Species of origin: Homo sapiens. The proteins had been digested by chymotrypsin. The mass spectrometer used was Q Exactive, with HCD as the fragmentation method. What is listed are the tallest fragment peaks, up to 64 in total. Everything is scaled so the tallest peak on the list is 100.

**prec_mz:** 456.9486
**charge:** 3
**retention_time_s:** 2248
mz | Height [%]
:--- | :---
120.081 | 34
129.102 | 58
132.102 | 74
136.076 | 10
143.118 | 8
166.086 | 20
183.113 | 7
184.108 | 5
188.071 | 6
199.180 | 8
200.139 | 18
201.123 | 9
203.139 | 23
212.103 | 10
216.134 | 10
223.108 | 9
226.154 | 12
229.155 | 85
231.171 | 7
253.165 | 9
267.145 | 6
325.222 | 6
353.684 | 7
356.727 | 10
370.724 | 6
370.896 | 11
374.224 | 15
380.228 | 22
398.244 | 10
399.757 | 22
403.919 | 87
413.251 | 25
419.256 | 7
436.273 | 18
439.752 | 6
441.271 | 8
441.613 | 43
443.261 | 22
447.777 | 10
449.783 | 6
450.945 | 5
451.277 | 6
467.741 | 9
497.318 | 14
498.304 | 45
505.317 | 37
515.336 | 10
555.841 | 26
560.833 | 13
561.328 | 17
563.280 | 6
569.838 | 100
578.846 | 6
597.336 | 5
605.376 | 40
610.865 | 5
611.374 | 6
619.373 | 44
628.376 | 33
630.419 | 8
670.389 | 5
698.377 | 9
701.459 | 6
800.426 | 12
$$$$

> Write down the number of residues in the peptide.
Number of residues: 11.

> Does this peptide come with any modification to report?
No.

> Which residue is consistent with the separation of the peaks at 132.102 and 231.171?
Observed 99.069, residue mass 99.068, matched to valine (V).

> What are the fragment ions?
132.102  y1
231.171  y2
253.165  b2-NH3
370.724  y6-H2O++
419.256  y10+++
436.273  y7++
441.271  b7++
450.945  prec-H2O+++
451.277  prec-NH3+++
498.304  b4
505.317  b8++
560.833  b9-H2O++
561.328  b9-NH3++
569.838  b9++
610.865  b10-NH3++
619.373  b10++
628.376  y10++

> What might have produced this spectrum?
IRLDLNRKEVL (prob. 0.99)